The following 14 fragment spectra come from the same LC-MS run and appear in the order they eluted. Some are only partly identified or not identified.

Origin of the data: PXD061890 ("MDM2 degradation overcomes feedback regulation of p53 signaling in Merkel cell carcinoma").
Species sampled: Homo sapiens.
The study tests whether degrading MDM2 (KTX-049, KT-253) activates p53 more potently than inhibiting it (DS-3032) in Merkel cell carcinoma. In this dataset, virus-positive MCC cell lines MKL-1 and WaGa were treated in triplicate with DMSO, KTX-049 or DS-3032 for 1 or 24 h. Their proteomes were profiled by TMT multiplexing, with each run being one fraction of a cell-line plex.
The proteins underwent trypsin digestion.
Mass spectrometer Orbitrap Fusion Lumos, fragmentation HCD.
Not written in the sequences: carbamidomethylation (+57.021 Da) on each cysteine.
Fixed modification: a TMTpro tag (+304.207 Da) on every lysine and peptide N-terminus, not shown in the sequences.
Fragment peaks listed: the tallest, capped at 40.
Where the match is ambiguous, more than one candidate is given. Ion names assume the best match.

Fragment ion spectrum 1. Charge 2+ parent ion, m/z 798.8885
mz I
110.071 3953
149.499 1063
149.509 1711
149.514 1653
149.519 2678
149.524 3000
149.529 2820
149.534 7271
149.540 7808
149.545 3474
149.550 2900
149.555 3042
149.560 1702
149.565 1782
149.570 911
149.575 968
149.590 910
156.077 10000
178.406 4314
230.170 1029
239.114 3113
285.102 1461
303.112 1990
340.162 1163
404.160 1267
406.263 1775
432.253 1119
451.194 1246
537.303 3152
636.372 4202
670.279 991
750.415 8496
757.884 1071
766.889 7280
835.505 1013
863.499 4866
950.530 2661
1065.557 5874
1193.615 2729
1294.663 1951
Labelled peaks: 156.077 is y1 +H, 303.112 is y2 +M(+15.99), 404.160 is y3 +T, 406.263 is b1 +T, 537.303 is b2 +M, 636.372 is b3 +V, 750.415 is b4 +N, 863.499 is b5 +I, 950.530 is b6 +S, 1065.557 is b7 +D, 1193.615 is b8 +Q, 1294.663 is b9 +T, 239.114 is y2-CH4SO, 285.102 is y2-H2O, 340.162 is y3-CH4SO, 670.279 is y6-CH4SO, 835.505 is a5, 766.889 is precursor-CH4SO 2+, 110.071 is immonium H
ID: TMVNISDQTM(+15.99)H
P(correct): 99%
Mods: oxidation on M10; Elemental formula: C59[13C]7H110N16[15N]2O23S2; Error: +1.0 ppm; Share of listed intensity explained: 56%; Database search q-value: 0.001; Protein match: Pleckstrin homology domain-containing family A member 5 (PLEKHA5, Q9HAU0); Observed mass: 1595.762 Da

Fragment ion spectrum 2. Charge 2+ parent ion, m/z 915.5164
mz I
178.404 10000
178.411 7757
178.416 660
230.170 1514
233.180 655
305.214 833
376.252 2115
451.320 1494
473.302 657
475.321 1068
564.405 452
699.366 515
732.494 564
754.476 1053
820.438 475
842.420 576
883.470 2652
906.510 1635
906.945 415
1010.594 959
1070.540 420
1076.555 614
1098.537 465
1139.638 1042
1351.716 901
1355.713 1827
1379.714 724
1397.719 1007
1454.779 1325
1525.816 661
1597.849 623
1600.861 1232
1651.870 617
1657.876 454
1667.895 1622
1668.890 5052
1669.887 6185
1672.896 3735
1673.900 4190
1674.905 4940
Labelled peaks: 451.320 is y1 +K, 564.405 is y2 +L, 732.494 is y4 +PA, 1139.638 is y7 +E(+21.98)QQ, 1355.713 is y9 +SE, 1454.779 is y10 +V, 376.252 is b1 +A, 475.321 is b2 +V, 842.420 is b5 +SEE(+21.98), 1098.537 is b7 +QQ, 1379.714 is b10 +PAL, 1070.540 is a7, 1351.716 is a10, 906.510 is precursor-H2O 2+, 305.214 is cleaved tag
ID: AVSEEQQPALK plus a sodium ion in place of a proton (+21.982 Da), site not determined
P(correct): 90%
Protein match: ATP-binding cassette sub-family F member 1 (ABCF1, Q8NE71); Observed mass: 1829.018 Da

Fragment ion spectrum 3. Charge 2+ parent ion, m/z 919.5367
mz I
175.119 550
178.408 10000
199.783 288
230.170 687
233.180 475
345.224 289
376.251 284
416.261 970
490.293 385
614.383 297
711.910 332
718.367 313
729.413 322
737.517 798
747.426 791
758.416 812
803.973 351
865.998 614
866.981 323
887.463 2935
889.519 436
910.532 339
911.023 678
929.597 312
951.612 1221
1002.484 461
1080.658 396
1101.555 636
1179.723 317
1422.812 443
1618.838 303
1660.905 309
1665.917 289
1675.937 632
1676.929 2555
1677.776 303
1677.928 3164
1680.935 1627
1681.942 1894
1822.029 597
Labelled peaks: 175.119 is y1 +R, 345.224 is y3 +LG, 416.261 is y4 +A, 758.416 is y8, 887.463 is y9 +E, 1002.484 is y10 +D, 1101.555 is y11 +V, 737.517 is b1 +K, 951.612 is b3 +VD, 1080.658 is b4 +E, 1179.723 is b5 +V, 1422.812 is b8 +GGE, 711.910 is b8 2+, 747.426 is b9 2+ +A, 803.973 is b10 2+ +L, 910.532 is precursor-H2O 2+, 911.023 is precursor-NH3 2+
ID: KVDEVGGEALGR
P(correct): 99%
Mods: only the fixed ones; Elemental formula: C67[13C]14H138N18[15N]4O25; Error: +1.8 ppm; Share of listed intensity explained: 32%; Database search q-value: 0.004; Observed mass: 1837.059 Da

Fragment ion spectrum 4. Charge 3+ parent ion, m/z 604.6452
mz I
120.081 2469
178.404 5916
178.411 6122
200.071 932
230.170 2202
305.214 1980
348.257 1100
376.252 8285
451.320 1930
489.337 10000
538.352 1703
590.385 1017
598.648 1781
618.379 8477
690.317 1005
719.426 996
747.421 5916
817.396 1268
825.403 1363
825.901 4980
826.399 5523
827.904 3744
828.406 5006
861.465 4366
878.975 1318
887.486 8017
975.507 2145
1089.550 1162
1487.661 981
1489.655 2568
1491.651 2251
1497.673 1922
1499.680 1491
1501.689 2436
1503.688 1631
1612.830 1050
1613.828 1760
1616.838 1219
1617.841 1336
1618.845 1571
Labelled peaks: no ion series assigned
ID: not identified
Observed mass: 1810.914 Da

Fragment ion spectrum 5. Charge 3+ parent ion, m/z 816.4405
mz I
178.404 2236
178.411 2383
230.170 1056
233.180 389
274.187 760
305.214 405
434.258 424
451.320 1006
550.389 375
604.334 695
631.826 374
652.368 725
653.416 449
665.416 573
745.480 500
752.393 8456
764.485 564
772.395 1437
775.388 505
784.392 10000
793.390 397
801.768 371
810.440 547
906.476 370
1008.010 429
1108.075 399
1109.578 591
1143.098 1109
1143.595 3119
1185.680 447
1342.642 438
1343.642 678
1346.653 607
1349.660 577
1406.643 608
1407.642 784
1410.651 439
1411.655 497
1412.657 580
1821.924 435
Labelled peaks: 451.320 is y1 +K, 653.416 is y3 +TT, 631.826 is y8 2+, 1185.680 is b5, 810.440 is precursor-H2O 3+, 305.214 is cleaved tag
ID: GEFKDEEETVTTK plus a sodium ion in place of a proton (+21.982 Da), site not determined
P(correct): 30%
Observed mass: 2446.300 Da

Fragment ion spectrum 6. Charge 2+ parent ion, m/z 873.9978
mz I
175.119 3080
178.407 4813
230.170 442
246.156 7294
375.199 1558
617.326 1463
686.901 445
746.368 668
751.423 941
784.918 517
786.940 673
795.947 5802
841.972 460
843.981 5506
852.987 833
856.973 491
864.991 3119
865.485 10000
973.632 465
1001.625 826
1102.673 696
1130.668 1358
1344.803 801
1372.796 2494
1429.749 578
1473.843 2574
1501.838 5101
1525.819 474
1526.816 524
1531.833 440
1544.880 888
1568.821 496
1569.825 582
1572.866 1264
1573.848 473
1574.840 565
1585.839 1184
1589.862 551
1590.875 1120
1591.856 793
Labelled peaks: 175.119 is y1 +R, 246.156 is y2 +A, 375.199 is y3 +E, 617.326 is y5 +LE, 746.368 is y6 +E, 1001.625 is b3 +LKE(+21.98), 1130.668 is b4 +E, 1372.796 is b6 +LE, 686.901 is b6 2+, 1501.838 is b7 +E, 751.423 is b7 2+, 1572.866 is b8 +A, 786.940 is b8 2+, 973.632 is a3, 1102.673 is a4, 1344.803 is a6, 1473.843 is a7, 1544.880 is a8, 864.991 is precursor-H2O 2+, 865.485 is precursor-NH3 2+
ID: LKEELEEAR + a sodium ion in place of a proton (+21.982 Da) (site open)
P(correct): 90%
Protein match: Eukaryotic translation initiation factor 4 gamma 1 (EIF4G1, Q04637); Observed mass: 1745.981 Da

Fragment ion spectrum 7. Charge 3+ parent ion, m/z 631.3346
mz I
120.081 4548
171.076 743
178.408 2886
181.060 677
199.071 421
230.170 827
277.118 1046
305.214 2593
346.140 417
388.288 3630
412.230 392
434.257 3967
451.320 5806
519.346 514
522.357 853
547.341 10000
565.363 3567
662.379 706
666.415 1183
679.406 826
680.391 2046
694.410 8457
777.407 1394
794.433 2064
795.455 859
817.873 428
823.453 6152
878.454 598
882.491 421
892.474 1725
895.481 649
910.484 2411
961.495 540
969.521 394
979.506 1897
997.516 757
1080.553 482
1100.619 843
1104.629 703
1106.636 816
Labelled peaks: 451.320 is y1 +K, 565.363 is y2 +N, 680.391 is y3 +N(+0.98), 794.433 is y4 +N, 895.481 is y5 +T, 434.257 is b1 +E, 547.341 is b2 +L, 694.410 is b3 +F, 823.453 is b4 +E, 910.484 is b5 +S, 997.516 is b6 +S, 662.379 is y3-H2O, 777.407 is y4-NH3, 878.454 is y5-NH3, 892.474 is b5-H2O, 979.506 is b6-H2O, 1080.553 is b7-H2O, 519.346 is a2, 666.415 is a3, 795.455 is a4, 882.491 is a5, 969.521 is a6, 277.118 is internal-FE, 120.081 is immonium F, 305.214 is cleaved tag
ID: ELFESSTNN(+0.98)NK
P(correct): 75%
Alternative assignments: ELFESSTN(+0.98)NNK (confidence 20%)
Protein match: Unconventional myosin-VI (MYO6, Q9UM54); Observed mass: 1890.982 Da

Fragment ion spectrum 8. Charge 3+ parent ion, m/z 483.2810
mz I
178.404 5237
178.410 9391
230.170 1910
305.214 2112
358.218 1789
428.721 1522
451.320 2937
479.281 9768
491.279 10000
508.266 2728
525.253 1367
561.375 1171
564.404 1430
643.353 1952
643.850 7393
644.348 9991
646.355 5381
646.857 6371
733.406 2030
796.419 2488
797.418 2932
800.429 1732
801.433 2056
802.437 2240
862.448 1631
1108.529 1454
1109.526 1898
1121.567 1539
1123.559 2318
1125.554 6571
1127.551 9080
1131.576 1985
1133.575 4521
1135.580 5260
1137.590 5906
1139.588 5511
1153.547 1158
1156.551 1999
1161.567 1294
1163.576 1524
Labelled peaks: 451.320 is y1 +K, 564.404 is y2 +I, 358.218 is y3 2+ +E(+21.98), 479.281 is y5 2+ +IE, 491.279 is b2 +AD, 733.406 is b4 +IE, 305.214 is cleaved tag
ID: ADIEEIK plus a sodium ion in place of a proton (+21.982 Da), site not determined
P(correct): 90%
Protein match: Nucleobindin-2 (NUCB2, P80303); Observed mass: 1446.821 Da

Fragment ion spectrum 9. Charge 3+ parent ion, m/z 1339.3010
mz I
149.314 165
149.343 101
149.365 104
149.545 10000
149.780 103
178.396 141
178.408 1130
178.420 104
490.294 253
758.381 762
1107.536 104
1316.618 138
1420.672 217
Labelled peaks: 758.381 is y6, 1316.618 is y12, 490.294 is b2 +GQ, 1107.536 is b8, 1420.672 is b12
ID: GQPGNAYDGAGQPSAAYLSM(+15.99)SQGAVANANSTPPPYER as its M+1 isotope
P(correct): 55%
Observed mass: 4014.881 Da (M+1 peak)

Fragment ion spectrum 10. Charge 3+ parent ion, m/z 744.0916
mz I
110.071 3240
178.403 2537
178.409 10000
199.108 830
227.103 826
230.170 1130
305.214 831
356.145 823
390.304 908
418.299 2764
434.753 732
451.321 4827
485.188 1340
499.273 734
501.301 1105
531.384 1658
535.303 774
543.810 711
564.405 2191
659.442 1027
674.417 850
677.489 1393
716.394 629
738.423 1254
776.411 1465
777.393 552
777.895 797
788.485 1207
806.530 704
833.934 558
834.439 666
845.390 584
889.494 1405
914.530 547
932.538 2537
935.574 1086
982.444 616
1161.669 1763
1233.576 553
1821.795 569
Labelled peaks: no ion series assigned
ID: not identified
Observed mass: 2229.253 Da

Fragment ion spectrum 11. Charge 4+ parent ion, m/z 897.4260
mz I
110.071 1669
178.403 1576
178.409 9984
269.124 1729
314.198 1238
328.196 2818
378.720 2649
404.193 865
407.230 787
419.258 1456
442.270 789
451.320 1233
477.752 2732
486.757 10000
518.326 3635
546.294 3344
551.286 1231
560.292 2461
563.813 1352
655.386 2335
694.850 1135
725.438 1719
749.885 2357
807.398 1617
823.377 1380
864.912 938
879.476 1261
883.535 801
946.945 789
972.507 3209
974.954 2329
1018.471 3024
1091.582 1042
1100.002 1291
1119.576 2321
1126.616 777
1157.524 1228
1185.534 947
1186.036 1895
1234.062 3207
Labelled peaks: 451.320 is y1 +K, 883.535 is y4 +RFE, 442.270 is y4 2+, 1126.616 is y6 +QD, 563.813 is y6 2+, 749.885 is y9 2+ +AWD, 807.398 is y10 2+ +D, 864.912 is y11 2+ +D, 974.954 is y13 2+ +GY, 1018.471 is y14 2+ +S, 1100.002 is y15 2+ +Y, 1185.534 is y17 2+ +GN, 1234.062 is y18 2+ +P, 419.258 is b1 +N, 518.326 is b2 +V, 655.386 is b3 +H, 328.196 is b3 2+, 378.720 is b4 2+ +T, 972.507 is b6 +TD, 486.757 is b6 2+, 1119.576 is b7 +F, 560.292 is b7 2+, 477.752 is b6-H2O 2+, 551.286 is b7-H2O 2+, 1091.582 is a7, 269.124 is internal-PGN, 110.071 is immonium H, 1186.036 is y17 2+ isotope
ID: NVHTTDFPGNYSGYDDAWDQDRFEK as its M+1 isotope
P(correct): 90%
Mods: only the fixed ones; Elemental formula: C147[13C]14H227N37[15N]4O52; Share of listed intensity explained: 71%; Protein match: DNA-directed RNA polymerases I and III subunit RPAC1 (POLR1C, O15160); Observed mass: 3585.675 Da (M+1 peak)

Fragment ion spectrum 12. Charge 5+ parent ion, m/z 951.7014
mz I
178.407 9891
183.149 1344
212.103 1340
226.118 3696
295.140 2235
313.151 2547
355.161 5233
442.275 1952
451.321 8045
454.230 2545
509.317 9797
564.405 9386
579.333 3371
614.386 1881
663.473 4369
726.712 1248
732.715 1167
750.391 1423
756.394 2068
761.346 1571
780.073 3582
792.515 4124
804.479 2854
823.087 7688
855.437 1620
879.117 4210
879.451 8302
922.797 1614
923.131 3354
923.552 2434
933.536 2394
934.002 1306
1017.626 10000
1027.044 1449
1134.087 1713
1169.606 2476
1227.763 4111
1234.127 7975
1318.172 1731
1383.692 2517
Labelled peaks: 451.321 is y1 +K, 564.405 is y2 +L, 663.473 is y3 +V, 792.515 is y4 +E, 1017.626 is y6 +PQ, 509.317 is y6 2+, 1227.763 is y8 +PL, 614.386 is y8 2+, 442.275 is b1 +H, 579.333 is b2 +H, 934.002 is b11 2+, 732.715 is b15 3+, 1134.087 is b16 2+ +A, 756.394 is b16 3+, 1169.606 is b17 2+ +A, 780.073 is b17 3+, 1234.127 is b18 2+ +E, 823.087 is b18 3+, 855.437 is b19 3+ +P, 1318.172 is b20 2+ +A, 879.117 is b20 3+, 1383.692 is b21 2+ +M, 922.797 is b21 3+, 212.103 is internal-PN, 226.118 is internal-PQ, 295.140 is internal-PNT-H2O, 313.151 is internal-PNT, 355.161 is internal-PQE, 454.230 is internal-PQEV, 879.451 is b20 3+ isotope, 923.131 is b21 3+ isotope
ID: HHPSNKEEEGLANGSAAEPAMPNTYGVEPLPQEVLK as its M+1 isotope
P(correct): 90%
Mods: only the fixed ones; Elemental formula: C190[13C]21H333N49[15N]6O66S; Share of listed intensity explained: 84%; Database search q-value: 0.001; Protein match: DNA replication licensing factor MCM2 (MCM2, P49736); Observed mass: 4753.471 Da (M+1 peak)

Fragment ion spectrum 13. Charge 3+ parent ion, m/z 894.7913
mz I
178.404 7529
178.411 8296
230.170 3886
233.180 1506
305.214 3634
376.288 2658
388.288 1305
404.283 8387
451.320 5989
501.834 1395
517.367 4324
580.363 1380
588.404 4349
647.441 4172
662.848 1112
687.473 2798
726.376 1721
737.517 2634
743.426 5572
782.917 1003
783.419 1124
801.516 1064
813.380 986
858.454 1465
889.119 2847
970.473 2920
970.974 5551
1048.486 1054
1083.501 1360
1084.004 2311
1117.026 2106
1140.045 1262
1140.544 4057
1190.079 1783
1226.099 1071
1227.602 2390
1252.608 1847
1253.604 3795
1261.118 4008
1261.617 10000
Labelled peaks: 451.320 is y1 +K, 580.363 is y2 +E, 743.426 is y3 +Y, 858.454 is y4 +D, 1253.604 is y7 +LME(+21.98), 1083.501 is y15 2+, 1140.045 is y16 2+ +L, 404.283 is b1 +V, 517.367 is b2 +L, 588.404 is b3 +A, 687.473 is b4 +V, 801.516 is b5 +N, 376.288 is a1, 889.119 is precursor-NH3 3+, 305.214 is cleaved tag, 1084.004 is y15 2+ isotope
ID: VLAVNQENEQLMEDYEK, carrying a sodium ion in place of a proton (+21.982 Da) at an undetermined site
P(correct): 90%
Protein match: Alpha-actinin-1 (ACTN1, P12814); Observed mass: 2681.352 Da

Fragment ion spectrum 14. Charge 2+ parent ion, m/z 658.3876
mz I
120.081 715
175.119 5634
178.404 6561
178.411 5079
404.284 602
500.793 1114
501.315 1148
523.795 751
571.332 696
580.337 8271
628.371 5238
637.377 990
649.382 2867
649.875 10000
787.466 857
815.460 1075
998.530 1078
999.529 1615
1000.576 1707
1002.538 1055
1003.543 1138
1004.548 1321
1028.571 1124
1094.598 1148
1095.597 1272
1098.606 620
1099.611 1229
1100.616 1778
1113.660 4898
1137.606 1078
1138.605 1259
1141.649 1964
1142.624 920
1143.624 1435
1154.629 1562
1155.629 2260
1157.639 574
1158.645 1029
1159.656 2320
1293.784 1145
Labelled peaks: 175.119 is y1 +R, 501.315 is y4 +NVI, 404.284 is b1 +V, 815.460 is b4 +FLE(+21.98), 1028.571 is b6 +NV, 1141.649 is b7 +I, 787.466 is a4, 1000.576 is a6, 1113.660 is a7, 649.382 is precursor-H2O 2+, 649.875 is precursor-NH3 2+, 120.081 is immonium F
ID: VFLENVIR plus a sodium ion in place of a proton (+21.982 Da), site not determined
P(correct): 90%
Protein match: Histone H4 (H4C1, P62805); Observed mass: 1314.761 Da